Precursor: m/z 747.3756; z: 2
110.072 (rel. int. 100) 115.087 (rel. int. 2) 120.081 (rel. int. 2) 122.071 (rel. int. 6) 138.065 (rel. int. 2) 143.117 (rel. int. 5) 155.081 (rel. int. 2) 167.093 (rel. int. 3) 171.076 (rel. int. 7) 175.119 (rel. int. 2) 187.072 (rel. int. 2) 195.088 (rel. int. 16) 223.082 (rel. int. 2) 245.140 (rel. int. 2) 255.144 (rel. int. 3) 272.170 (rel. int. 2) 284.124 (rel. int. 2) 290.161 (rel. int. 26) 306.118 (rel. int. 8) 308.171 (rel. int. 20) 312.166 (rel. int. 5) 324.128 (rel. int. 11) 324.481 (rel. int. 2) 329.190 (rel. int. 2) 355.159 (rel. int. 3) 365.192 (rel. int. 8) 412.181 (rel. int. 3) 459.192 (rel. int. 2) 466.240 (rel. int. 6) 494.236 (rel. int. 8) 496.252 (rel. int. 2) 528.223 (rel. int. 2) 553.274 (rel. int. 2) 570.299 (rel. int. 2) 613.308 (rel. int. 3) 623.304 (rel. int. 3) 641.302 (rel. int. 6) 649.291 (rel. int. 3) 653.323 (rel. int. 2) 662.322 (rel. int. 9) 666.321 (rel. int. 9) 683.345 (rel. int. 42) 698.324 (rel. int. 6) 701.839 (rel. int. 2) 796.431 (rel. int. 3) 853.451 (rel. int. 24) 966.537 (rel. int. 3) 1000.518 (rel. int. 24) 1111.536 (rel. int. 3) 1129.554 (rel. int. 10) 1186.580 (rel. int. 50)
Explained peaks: y(1) (175.119) | y(2) (272.170) | y(3) (329.190) | y(6) (570.299) | y(7) (683.345) | y(8) (796.431) | y(9) (853.451) | y(10) (1000.518) | y(11) (1129.554) | y(12) (1186.580) | y(13)++ (662.322) | b(3) (308.171) | b(4) (365.192) | b(5) (494.236) | b(6) (641.302) | b(7) (698.324) | y(2)-NH3 (255.144) | y(3)-NH3 (312.166) | y(5)-NH3 (496.252) | y(6)-NH3 (553.274) | y(7)-NH3 (666.321) | y(13)-H2O++ (653.323) | b(3)-H2O (290.161) | a(2) (143.117) | a(5) (466.240) | a(6) (613.308) | internal GP (155.081) | internal HG-CO (167.093) | internal P[Oxidation]G (171.076) | internal GE (187.072) | internal HG (195.088) | internal P[Oxidation]GP[Oxidation] (284.124) | internal HGE-H2O (306.118) | internal HGE (324.128) | internal P[Oxidation]GP[Oxidation]A (355.159) | internal P[Oxidation]GP[Oxidation]AG (412.181) | immonium H (110.072) | immonium F (120.081)
Candidate sequences:
- GLHGEFGLP[Oxidation]GP[Oxidation]AGPR	moderate, 75%
Observed mass: 1492.737 Da

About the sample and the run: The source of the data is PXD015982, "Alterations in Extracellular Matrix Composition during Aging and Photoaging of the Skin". The specimen is from Homo sapiens. Proteins were subjected to digestion with trypsin. The peptides were measured on LTQ Orbitrap Velos.